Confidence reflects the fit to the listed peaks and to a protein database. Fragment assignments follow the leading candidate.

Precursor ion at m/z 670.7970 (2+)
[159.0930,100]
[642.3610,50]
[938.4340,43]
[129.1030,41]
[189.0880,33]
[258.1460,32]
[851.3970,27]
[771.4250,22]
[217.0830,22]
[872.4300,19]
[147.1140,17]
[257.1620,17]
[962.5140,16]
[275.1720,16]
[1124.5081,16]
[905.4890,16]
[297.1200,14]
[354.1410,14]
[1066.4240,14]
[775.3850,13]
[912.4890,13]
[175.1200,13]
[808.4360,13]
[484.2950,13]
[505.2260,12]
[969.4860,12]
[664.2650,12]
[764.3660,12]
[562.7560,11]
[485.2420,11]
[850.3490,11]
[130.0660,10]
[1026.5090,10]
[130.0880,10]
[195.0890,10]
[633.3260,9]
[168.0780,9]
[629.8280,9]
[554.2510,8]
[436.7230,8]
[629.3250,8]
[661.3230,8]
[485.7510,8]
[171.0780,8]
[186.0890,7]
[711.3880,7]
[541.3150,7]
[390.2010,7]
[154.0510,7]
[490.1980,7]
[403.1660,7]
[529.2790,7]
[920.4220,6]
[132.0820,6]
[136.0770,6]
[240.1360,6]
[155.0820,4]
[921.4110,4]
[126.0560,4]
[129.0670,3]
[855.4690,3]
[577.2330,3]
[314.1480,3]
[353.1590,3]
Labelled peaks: 129.1030 y_1-H2O; 130.0880 y_1-NH3; 147.1140 y_1; 159.0930 W immonium; 189.0880 a_2; 217.0830 b_2; 257.1620 y_2-H2O; 258.1460 y_2-NH3; 275.1720 y_2; 390.2010 y_3; 403.1660 b_3; 490.1980 b_4; 505.2260 y_4; 554.2510 y_9-NH3^2; 562.7560 y_9^2; 577.2330 b_5; 633.3260 y_5; 764.3660 y_6; 851.3970 y_7; 920.4220 y_8-H2O; 921.4110 y_8-NH3; 938.4340 y_8; 1066.4240 b_9; 1124.5081 y_9
ID: SEWSSMKDDQK
Match confidence: 0.99
Close rivals: none found
Precursor mass error: +6.0 ppm
Backbone bonds with an ion: 9 of 10
Protein: Inosine-5'-monophosphate dehydrogenase 2 (At1g16350, Q9SA34)

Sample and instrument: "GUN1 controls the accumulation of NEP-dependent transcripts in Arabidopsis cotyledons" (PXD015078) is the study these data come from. The sample analysed here came from Arabidopsis thaliana. Conditions of this sample: strain: Col-0; genotype: wild type; material: seedlings (cotyledons); treatment: lincomycin; time: 6 days after sowing; extract: soluble protein fraction. Proteins were cut into peptides with trypsin. MS/MS acquired on Q Exactive.